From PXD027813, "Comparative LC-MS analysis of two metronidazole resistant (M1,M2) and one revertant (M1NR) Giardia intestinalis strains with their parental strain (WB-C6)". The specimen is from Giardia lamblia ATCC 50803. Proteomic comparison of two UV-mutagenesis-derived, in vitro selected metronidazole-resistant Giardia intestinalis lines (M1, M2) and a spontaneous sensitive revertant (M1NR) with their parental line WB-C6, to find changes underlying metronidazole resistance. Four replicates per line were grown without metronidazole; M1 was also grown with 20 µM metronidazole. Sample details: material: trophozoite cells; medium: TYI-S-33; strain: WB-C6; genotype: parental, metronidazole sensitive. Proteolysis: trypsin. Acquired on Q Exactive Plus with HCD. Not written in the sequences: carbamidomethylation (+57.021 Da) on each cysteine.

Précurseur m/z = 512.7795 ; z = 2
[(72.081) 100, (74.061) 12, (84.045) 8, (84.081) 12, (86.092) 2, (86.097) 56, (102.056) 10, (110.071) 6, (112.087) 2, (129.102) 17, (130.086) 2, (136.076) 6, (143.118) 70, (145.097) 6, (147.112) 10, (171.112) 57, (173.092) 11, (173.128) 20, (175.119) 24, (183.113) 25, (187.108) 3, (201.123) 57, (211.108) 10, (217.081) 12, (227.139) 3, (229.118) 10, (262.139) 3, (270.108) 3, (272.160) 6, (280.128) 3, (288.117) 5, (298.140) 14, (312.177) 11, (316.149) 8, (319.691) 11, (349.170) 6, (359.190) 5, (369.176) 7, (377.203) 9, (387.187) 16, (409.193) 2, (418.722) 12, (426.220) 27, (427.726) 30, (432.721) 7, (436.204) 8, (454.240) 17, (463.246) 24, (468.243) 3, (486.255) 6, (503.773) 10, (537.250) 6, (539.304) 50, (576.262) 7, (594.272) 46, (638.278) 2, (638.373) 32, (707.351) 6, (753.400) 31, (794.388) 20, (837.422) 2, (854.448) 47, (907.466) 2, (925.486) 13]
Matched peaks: 175.119 [y1 +R] | 312.177 [y2 +H] | 426.220 [y3 +N] | 539.304 [y4 +I] | 638.373 [y5 +V] | 319.691 [y5++] | 753.400 [y6 +D] | 377.203 [y6++] | 854.448 [y7 +T] | 427.726 [y7++] | 925.486 [y8 +A] | 463.246 [y8++] | 171.112 [b2 +VA] | 272.160 [b3 +T] | 387.187 [b4 +D] | 486.255 [b5 +V] | 409.193 [y3-NH3] | 837.422 [y7-NH3] | 418.722 [y7-H2O++] | 907.466 [y8-H2O] | 454.240 [y8-H2O++] | 369.176 [b4-H2O] | 468.243 [b5-H2O] | 143.118 [a2] | 359.190 [a4] | 503.773 [p-H2O++] | 145.097 [int. AT-CO] | 173.092 [int. AT] | 217.081 [int. TD] | 270.108 [int. ATD-H2O] | 288.117 [int. ATD] | 298.140 [int. TDV-H2O] | 316.149 [int. TDV] | 72.081 [imm V] | 74.061 [imm T] | 86.097 [imm L/I] | 110.071 [imm H] | 112.087 [imm R-NH3]
Assignment: VATDVINHR
Estimated confidence: high, 99%
Mods: none
Chemical formula: C43H73N15O14
Calculated monoisotopic mass: 1023.5461 Da
Error: -1.7 ppm
Intensity explained: 71%
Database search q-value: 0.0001
Protein: Small ribosomal subunit protein eS1 (GL50803_16265, A8BS79)
Location: 54-62
Residues whose order the peaks leave open: none